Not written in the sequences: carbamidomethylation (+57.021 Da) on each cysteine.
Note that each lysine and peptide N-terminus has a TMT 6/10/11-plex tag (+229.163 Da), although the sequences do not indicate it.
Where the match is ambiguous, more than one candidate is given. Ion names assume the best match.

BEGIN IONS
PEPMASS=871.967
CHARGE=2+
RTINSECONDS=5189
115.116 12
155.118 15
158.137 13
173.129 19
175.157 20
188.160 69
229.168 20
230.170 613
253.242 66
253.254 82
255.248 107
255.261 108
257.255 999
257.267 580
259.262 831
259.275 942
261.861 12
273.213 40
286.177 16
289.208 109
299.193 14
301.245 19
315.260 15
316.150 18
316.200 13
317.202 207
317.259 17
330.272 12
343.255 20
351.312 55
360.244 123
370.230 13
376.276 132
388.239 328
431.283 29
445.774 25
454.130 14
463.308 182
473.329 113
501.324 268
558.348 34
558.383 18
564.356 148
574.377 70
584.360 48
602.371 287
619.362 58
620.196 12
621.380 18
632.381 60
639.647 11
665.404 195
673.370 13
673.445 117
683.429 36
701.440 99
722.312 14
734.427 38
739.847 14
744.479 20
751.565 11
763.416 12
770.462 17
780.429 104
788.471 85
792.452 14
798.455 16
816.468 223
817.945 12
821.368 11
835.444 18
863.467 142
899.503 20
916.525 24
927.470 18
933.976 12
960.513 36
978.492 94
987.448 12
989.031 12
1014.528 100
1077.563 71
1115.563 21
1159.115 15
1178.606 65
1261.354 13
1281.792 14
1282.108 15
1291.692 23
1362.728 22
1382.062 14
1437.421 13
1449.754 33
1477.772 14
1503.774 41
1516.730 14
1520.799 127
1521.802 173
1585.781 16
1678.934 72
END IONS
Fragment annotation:
mz,ion
376.276,y1 +K
463.308,y2 +S
564.356,y3 +T
665.404,y4 +T
780.429,y5 +D
927.470,y6 +M(+15.99)
317.202,b1 +S
388.239,b2 +A
501.324,b3 +L
602.371,b4 +T
701.440,b5 +V
816.468,b6 +D
863.467,y6-CH4SO
978.492,y7-CH4SO
1077.563,y8-CH4SO
1178.606,y9-CH4SO
1291.692,y10-CH4SO
1362.728,y11-CH4SO
370.230,b2-H2O
584.360,b4-H2O
683.429,b5-H2O
798.455,b6-H2O
899.503,b7-CH4SO
1014.528,b8-CH4SO
289.208,a1
360.244,a2
473.329,a3
574.377,a4
673.445,a5
788.471,a6
286.177,internal-ALT
316.150,internal-TVD
230.170,intact tag
Peptide call: SALTVDM(+15.99)DTTSK
Certainty: 0.99
PTMs: oxidation on M7; Monoisotopic mass: 1741.9174 Da; Backbone bonds with an ion: 11 of 11; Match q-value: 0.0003; Source protein: Uncharacterized protein (MGAL_10B092382B, A0A8B6HP92); Observed mass: 1741.919 Da

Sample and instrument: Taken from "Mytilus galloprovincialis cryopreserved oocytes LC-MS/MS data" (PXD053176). The sample was taken from Mytilus galloprovincialis. Sample details: material: oocytes; multiplexed conditions: seawater control, DMSO 1.5 M, ethylene glycol 1.5 M, each cryoprotectant with flash freezing or monitored slow freezing; fraction: 4. Proteins were proteolysed with trypsin. Spectra were acquired on LTQ Orbitrap Elite.